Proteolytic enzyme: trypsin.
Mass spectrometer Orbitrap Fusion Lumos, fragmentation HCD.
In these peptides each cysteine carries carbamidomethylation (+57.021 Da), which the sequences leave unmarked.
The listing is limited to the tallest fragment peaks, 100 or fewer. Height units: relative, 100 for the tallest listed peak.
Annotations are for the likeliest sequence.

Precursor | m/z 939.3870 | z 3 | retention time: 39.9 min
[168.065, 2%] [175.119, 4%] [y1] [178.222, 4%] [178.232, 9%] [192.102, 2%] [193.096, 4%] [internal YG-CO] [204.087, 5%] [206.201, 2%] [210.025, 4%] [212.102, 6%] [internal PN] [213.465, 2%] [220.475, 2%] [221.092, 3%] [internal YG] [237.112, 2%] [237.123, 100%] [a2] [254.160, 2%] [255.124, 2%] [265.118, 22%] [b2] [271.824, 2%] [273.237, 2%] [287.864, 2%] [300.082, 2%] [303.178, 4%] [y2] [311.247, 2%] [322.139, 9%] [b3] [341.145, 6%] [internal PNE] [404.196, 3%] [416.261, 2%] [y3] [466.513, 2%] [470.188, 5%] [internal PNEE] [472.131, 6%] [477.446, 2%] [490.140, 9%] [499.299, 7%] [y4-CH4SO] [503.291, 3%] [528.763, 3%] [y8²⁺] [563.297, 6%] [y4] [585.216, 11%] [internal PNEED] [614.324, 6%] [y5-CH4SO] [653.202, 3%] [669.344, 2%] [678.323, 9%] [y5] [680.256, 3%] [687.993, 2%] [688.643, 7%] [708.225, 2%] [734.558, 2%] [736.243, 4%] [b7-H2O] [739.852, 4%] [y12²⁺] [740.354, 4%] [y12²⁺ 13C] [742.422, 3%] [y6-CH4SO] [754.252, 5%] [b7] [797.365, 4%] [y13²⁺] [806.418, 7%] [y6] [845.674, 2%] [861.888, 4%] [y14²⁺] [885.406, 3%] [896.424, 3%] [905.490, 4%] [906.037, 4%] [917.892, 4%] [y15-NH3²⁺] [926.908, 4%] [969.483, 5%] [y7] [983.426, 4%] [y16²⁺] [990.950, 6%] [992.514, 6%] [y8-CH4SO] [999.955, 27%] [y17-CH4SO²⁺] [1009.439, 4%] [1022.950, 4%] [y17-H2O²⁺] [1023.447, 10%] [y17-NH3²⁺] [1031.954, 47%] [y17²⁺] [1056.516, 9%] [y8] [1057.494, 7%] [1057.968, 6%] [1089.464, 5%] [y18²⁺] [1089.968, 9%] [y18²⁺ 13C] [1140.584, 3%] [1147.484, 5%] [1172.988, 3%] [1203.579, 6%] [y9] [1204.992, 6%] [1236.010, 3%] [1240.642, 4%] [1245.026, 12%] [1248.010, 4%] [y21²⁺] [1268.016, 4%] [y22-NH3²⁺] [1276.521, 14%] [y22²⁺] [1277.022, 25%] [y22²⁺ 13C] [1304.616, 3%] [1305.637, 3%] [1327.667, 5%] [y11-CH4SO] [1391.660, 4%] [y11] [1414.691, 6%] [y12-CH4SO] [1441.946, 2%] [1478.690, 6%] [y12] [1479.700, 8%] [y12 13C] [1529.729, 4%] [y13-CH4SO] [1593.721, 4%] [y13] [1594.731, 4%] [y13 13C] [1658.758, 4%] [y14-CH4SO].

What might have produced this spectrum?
{"TYGSDDDPNEEDSSTFSYKDM[Oxidation]IQR": "very high, 99%"}

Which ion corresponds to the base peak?
The ion a2 gives the peak at m/z 237.123; it corresponds to the first 2 residues (TY), charge 1+, minus CO.

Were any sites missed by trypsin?
1 (after K19).

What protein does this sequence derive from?
Reticulocalbin-3 (CGI_10008850, K1PH89, Magallana gigas), residues 149 to 172; number of other genes with the same peptide: 1.